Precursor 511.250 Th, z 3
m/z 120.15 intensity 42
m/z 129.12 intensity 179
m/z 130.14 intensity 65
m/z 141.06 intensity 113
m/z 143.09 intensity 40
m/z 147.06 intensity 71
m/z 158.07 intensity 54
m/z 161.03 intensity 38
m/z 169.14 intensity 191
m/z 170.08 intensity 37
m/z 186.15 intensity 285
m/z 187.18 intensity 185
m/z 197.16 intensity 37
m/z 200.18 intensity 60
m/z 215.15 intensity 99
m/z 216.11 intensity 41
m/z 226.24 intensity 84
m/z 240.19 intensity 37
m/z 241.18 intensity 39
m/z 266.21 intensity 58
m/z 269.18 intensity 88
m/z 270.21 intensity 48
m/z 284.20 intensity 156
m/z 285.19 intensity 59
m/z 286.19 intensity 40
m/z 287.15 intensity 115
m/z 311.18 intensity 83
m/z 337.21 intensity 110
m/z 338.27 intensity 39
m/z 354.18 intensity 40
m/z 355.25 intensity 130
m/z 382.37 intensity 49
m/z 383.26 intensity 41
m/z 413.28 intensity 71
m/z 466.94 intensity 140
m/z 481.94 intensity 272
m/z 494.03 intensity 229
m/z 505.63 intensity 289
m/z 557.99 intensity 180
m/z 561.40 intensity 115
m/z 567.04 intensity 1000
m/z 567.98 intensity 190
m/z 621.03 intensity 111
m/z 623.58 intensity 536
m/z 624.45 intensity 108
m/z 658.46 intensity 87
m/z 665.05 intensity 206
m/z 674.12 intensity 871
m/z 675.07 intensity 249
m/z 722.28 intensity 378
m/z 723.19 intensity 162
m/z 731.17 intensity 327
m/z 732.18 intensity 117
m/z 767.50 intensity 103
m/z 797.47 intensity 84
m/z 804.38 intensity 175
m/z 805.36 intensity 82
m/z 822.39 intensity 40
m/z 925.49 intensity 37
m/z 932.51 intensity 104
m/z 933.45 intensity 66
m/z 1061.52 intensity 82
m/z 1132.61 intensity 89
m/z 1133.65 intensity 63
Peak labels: y1 +K 147.06, y2 +H 284.20, y3 +E 413.28, y6 +DEF 804.38, y7 +K 932.51, y7^2+ 466.94, y8 +E 1061.52, y9 +A 1132.61, y9^2+ 567.04, y10^2+ +L 623.58, y11^2+ +T 674.12, y12^2+ +N 731.17, b2 +AN 186.15, b3 +T 287.15, y1-18 129.12, y2-18 266.21, y9-18^2+ 557.99, y11-18^2+ 665.05, b2-17 169.14, b4-18 382.37, a2 158.07, b3-18 or y6^3+ 269.18, y12-18^2+ or y12-17^2+ 722.28, precursor-18^3+ 505.63, immonium F 120.15, y6 M+1 805.36, y7 M+1 933.45, y9 M+1 1133.65
Candidate: ANTLAEKDEFEHK
Match probability: 98%
Not ruled out: none in contention
Formula: C66H102N18O24; Theoretical neutral mass: 1530.7314 Da; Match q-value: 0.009; Organism: Homo sapiens; Termini: one end was not made by the enzyme; Order not shown by the fragments: D8-F10

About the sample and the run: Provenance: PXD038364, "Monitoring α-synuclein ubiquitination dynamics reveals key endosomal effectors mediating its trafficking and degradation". The biological source of the sample is Homo sapiens. Sample conditions: method: HCD, ion trap MS2, MaxQuant peak list partition of pooled runs; content: spectra pooled from all runs. Peptides were produced with trypsin as the protease. Fragments were measured at unit resolution, so match them within 0.5 m/z.